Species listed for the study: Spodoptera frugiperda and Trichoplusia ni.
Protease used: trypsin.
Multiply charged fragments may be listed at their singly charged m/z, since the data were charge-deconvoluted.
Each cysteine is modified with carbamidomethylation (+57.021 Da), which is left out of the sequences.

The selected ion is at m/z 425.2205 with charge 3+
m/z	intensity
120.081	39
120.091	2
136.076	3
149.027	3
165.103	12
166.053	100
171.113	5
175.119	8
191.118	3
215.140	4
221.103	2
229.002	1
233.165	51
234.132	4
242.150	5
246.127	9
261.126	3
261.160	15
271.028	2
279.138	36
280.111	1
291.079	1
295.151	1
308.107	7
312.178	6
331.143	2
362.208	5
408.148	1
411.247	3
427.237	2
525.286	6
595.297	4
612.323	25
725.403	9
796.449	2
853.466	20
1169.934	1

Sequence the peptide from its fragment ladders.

The neutral mass calculated from the precursor m/z 425.2205 and charge 3+ is 1272.640 Da.

y ions, from the C-terminus, starting at water plus a proton (19.018):
y1 175.119: +156.101 = R
y2 312.178: +137.059 = H
y3 411.247: +99.069 = V
y4 525.286: +114.039 = N
y5 612.323: +87.037 = S
y6 725.403: +113.080 = L/I
y7 796.449: +71.046 = A
y8 853.466: +57.017 = G
Remaining mass between the last y ion and MH+: 420.18 = a stretch that the mass alone does not identify

The steps fix {420.18}GALSNVHR, where a mass stands for residues that they leave open. L stands for leucine or isoleucine, which have the same mass.

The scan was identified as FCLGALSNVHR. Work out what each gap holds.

420.18 = FC[+57.0215]L (calculated 420.183)
Total: 1272.640 Da calculated, 1272.640 Da from the precursor.

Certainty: 99%
Fragment assignments: y1 at 175.119 | y2 at 312.178 | y3 at 411.247 | y4 at 525.286 | y5 at 612.323 | y6 at 725.403 | y7 at 796.449 | y8 at 853.466 | y8++ at 427.237 | b2 at 308.107 | y2-NH3 at 295.151 | y5-NH3 at 595.297 | a2 at 280.111 | LGA internal at 242.150 | CLG internal at 331.143 | immonium F at 120.081